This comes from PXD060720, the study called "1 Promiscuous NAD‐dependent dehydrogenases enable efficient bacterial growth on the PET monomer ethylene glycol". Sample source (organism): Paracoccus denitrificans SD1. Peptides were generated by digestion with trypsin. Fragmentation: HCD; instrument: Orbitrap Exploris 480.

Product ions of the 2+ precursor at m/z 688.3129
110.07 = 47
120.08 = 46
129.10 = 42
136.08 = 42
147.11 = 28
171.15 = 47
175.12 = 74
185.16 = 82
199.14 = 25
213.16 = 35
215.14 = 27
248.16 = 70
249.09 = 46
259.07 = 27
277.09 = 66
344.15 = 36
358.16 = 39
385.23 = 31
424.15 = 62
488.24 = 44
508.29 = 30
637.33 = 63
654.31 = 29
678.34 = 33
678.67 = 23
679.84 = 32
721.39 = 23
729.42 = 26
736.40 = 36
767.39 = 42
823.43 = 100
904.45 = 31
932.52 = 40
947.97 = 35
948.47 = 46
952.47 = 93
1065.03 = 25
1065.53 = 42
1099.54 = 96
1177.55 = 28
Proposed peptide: M[+15.9949]EFESVEAYVR [99%]
Modifications: oxidation on M1
Molecular formula: C60H90N14O21S
Error: -1.0 ppm
Intensity explained: 44%
Backbone bonds with an ion: 7 of 10
From protein: DNA-binding protein (Pden_2263, A1B4B1)
Position in protein: 1-11
Organism: Paracoccus denitrificans
Precursor neutral mass: 1374.611 Da
Order not shown by the fragments: M1-E2, A8-V10
Peak identities:
120.08 Imm-F
136.08 Imm-Y
175.12 y1
249.09 a2
259.07 b2-18
277.09 b2
424.15 b3
508.29 y4
637.33 y5
736.40 y6
823.43 y7
952.47 y8
1099.54 y9